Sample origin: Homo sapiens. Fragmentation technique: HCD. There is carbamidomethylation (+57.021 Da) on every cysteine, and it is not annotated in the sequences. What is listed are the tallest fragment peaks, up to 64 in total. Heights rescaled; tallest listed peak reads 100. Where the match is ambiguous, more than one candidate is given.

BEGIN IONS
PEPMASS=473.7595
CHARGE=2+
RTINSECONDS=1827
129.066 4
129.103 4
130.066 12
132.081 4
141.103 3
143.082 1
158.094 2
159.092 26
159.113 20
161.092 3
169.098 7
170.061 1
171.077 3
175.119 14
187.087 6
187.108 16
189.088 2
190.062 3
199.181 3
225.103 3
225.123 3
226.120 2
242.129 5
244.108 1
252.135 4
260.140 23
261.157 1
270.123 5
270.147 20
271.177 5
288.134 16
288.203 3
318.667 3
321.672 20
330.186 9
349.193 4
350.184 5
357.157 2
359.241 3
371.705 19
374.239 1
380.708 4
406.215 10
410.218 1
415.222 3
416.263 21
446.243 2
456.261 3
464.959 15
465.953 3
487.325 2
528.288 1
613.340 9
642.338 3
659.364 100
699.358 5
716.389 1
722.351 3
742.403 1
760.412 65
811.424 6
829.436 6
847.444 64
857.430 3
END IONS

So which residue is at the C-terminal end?
R, that is, arginine.

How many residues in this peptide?
Its length is 9 residues.

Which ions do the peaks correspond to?
y1 +R (175.119); y2 +L (288.203); y3 +A (359.241); y4 +G (416.263); y6 +WG (659.364); y6²⁺ (330.186); y7 +T (760.412); y7²⁺ (380.708); y8 +S (847.444); b2 +VS (187.108); y1-NH3 (158.094); y2-NH3 (271.177); y5-NH3 (456.261); y6-NH3 (642.338); y6-NH3²⁺ (321.672); y7-H2O (742.403); y7-H2O²⁺ (371.705); y8-H2O (829.436); y8-H2O²⁺ (415.222); b2-H2O (169.098); b3-H2O (270.147); a2 (159.113); GA internal (129.066); ST-CO internal (161.092); ST-H2O internal (171.077); ST internal (189.088); WG internal (244.108); TW-CO internal (260.140); TW-H2O internal (270.123); TW internal (288.134); W immonium (159.092)

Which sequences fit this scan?
1) VSTWGGALR | secure

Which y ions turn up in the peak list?
y1, y2, y3, y4, y6, y7 and y8.